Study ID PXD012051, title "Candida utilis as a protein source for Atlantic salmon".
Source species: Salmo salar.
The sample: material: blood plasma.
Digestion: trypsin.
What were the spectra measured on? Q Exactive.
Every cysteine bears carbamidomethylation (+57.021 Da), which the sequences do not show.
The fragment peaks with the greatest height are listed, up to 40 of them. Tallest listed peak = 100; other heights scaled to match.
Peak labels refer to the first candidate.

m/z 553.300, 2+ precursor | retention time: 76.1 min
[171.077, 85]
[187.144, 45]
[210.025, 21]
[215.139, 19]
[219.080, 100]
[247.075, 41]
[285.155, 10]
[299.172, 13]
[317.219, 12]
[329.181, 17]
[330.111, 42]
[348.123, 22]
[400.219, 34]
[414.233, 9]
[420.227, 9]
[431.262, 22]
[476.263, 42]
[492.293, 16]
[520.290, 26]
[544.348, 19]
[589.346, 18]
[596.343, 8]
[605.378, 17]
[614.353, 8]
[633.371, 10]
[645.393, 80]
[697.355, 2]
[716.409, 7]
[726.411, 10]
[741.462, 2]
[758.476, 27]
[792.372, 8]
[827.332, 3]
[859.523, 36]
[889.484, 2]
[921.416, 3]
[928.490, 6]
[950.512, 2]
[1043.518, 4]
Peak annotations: int(TI-CO) (187.144); int(TI) (215.139); a2 (219.080); b2 (247.075); int(NAV) (285.155); int(LNA) (299.172); y3 (317.219); int(TLN) (329.181); b3-H2O (330.111); b3 (348.123); int(TLNA) (400.219); y4-NH3 (414.233); y4 (431.262); y5 (544.348); y6 (645.393); y7 (758.476); y8 (859.523)
Candidate peptides:
- DMTITLNAVK: 99%
Formula: C47H84N12O16S
Intensity explained: 64%
Backbone bonds with an ion: 6 of 9
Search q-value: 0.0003
Source protein: Plasma protease C1 inhibitor isoform X1 (LOC106609962, A0ABM3F5N5)
Protein positions: 183-192
Stretches of unproven order: D1-M2, A8-K10